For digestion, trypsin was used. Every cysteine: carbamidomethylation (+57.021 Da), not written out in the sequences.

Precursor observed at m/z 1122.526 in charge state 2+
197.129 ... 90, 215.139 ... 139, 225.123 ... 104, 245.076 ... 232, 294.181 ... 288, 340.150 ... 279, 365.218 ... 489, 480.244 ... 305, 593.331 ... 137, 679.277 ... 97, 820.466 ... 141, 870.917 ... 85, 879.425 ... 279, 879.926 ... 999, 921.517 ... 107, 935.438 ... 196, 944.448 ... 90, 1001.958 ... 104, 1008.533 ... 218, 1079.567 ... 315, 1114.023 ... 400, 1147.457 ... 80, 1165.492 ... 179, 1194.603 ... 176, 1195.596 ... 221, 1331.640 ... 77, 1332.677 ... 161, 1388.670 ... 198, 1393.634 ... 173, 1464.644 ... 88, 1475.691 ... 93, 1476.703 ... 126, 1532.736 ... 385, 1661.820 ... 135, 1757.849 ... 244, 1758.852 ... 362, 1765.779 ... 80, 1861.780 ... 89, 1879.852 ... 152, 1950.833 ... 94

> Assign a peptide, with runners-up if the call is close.
EIDEPGAGSGHDASTGGLLDAFK [0.99]

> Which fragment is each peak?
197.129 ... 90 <n/a>, 215.139 ... 139 <a2>, 225.123 ... 104 <b2-H2O>, 245.076 ... 232 <int(DE)>, 294.181 ... 288 <y2>, 340.150 ... 279 <b3-H2O>, 365.218 ... 489 <y3>, 480.244 ... 305 <y4>, 593.331 ... 137 <y5>, 679.277 ... 97 <n/a>, 820.466 ... 141 <y8>, 870.917 ... 85 <y19-NH3 2+>, 879.425 ... 279 <y19 2+>, 879.926 ... 999 <n/a>, 921.517 ... 107 <y9>, 935.438 ... 196 <y20-NH3 2+>, 944.448 ... 90 <n/a>, 1001.958 ... 104 <n/a>, 1008.533 ... 218 <y10>, 1079.567 ... 315 <y11>, 1114.023 ... 400 <parent-NH3 2+>, 1147.457 ... 80 <b12-H2O>, 1165.492 ... 179 <b12>, 1194.603 ... 176 <y12>, 1195.596 ... 221 <y12 13C>, 1331.640 ... 77 <y13>, 1332.677 ... 161 <n/a>, 1388.670 ... 198 <y14>, 1393.634 ... 173 <n/a>, 1464.644 ... 88 <n/a>, 1475.691 ... 93 <y15>, 1476.703 ... 126 <y15 13C>, 1532.736 ... 385 <y16>, 1661.820 ... 135 <n/a>, 1757.849 ... 244 <y19>, 1758.852 ... 362 <y19 13C>, 1765.779 ... 80 <n/a>, 1861.780 ... 89 <n/a>, 1879.852 ... 152 <b20>, 1950.833 ... 94 <b21>

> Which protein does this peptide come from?
Glucose-6-phosphate isomerase (SMACR_00816, A0A8S9A3C7), residues 534 to 556.

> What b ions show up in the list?
b12, b20 and b21.